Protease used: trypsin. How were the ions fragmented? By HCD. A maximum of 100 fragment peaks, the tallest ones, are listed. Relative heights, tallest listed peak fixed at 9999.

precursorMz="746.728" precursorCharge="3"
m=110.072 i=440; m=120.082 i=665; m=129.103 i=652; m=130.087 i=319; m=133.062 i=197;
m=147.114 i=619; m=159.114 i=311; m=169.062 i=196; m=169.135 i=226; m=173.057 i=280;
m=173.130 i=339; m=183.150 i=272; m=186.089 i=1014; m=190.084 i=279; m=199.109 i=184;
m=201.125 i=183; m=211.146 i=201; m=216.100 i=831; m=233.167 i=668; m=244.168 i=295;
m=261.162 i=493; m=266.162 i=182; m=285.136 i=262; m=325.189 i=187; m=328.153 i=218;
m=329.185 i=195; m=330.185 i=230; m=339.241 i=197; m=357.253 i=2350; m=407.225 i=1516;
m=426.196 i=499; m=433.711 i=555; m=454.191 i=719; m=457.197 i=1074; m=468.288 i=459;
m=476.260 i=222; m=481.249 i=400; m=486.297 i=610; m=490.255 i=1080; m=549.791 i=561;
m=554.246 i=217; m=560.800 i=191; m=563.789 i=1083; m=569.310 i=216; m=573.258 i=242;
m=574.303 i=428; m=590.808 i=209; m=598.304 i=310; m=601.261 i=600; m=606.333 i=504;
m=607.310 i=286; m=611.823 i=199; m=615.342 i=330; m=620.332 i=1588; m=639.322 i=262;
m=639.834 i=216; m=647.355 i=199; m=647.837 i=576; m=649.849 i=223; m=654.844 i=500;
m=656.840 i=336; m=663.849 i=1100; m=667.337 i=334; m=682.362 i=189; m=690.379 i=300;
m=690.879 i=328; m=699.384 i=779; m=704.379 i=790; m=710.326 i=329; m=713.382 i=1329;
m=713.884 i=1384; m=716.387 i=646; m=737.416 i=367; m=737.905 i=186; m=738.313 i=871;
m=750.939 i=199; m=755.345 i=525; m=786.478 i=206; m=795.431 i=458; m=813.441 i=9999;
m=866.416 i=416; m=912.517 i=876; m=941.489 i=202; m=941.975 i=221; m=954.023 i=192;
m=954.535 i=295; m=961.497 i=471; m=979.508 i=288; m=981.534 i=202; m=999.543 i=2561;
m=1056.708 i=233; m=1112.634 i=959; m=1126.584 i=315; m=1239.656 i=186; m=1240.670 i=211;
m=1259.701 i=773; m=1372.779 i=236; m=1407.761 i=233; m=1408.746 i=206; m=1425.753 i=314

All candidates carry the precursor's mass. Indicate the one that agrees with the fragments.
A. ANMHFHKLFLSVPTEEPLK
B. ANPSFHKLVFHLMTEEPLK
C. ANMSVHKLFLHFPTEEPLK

A, i.e. ANMHFHKLFLSVPTEEPLK. Matched b and y ions per candidate: 26 for A, 7 for B and 11 for C.

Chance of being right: 90%
Matched peaks: 147.114 y1; 357.253 y3; 486.297 y4; 615.342 y5; 716.387 y6; 813.441 y7; 407.225 y7++; 912.517 y8; 999.543 y9; 1112.634 y10; 1259.701 y11; 1372.779 y12; 750.939 y13++; 186.089 b2; 454.191 b4; 601.261 b5; 866.416 b7; 433.711 b7++; 979.508 b8; 490.255 b8++; 563.789 b9++; 1239.656 b10; 620.332 b10++; 663.849 b11++; 1425.753 b12; 713.382 b12++; 129.103 y1-H2O; 130.087 y1-NH3; 339.241 y3-H2O; 468.288 y4-H2O; 795.431 y7-H2O; 981.534 y9-H2O; 169.062 b2-NH3; 961.497 b8-H2O; 481.249 b8-H2O++; 611.823 b10-NH3++; 654.844 b11-H2O++; 704.379 b12-H2O++; 426.196 a4; 173.130 LS-CO internal; 183.150 PL-CO internal; 199.109 PT internal; 201.125 LS internal; 211.146 PL internal; 233.167 LF-CO internal; 261.162 LF internal; 266.162 HK internal; 285.136 HF internal; 328.153 PTE internal; 457.197 PTEE internal; 554.246 PTEEP internal; 667.337 PTEEPL internal; 110.072 H immonium; 120.082 F immonium; 713.884 b12++ 13C